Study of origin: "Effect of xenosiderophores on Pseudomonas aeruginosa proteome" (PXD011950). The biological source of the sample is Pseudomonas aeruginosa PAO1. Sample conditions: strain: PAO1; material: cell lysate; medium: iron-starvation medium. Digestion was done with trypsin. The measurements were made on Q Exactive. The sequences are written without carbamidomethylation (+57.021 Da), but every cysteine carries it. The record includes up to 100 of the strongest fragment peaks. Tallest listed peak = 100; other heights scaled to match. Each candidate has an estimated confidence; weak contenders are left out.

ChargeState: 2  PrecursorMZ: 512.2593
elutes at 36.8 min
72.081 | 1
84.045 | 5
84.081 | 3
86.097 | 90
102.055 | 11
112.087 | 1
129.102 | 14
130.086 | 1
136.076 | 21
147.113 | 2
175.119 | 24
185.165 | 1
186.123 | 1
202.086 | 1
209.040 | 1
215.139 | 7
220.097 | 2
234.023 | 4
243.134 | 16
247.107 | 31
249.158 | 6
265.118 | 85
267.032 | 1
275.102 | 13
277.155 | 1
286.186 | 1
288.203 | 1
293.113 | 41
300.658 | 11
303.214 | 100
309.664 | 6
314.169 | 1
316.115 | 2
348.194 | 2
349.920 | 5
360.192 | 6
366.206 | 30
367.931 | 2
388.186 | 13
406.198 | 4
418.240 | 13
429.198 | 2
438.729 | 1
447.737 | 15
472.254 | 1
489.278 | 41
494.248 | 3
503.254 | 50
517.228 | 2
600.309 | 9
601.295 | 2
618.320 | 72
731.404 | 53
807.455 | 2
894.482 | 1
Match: EYLEADKR
Est. probability: 99%
Modified residues: none; Molecular formula: C44H70N12O16; Theoretical neutral mass: 1022.5033 Da; Mass error: +0.8 ppm; Intensity explained: 90%; Protein match: 2-methylcitrate dehydratase (prpD, Q9I5E6); Taxon: Pseudomonas aeruginosa; Order taken from the database: none
Peak labels:
84.045 → immonium E-H2O
84.081 → immonium K-NH3
86.097 → immonium L/I
102.055 → a1
112.087 → immonium R-NH3
136.076 → immonium Y
175.119 → y1
215.139 → internal-LE-CO
243.134 → internal-LE
249.158 → internal-YL-CO
265.118 → a2
275.102 → b2-H2O
277.155 → internal-YL
286.186 → y2-NH3
293.113 → b2
300.658 → y5-H2O++
303.214 → y2
309.664 → y5++
314.169 → internal-LEA
316.115 → internal-EAD
366.206 → y6++
388.186 → b3-H2O
406.198 → b3
418.240 → y3
429.198 → internal-LEAD
438.729 → y7-H2O++
447.737 → y7++
472.254 → y4-NH3
489.278 → y4
503.254 → parent-H2O++
517.228 → b4-H2O
600.309 → y5-H2O
601.295 → y5-NH3
618.320 → y5
731.404 → y6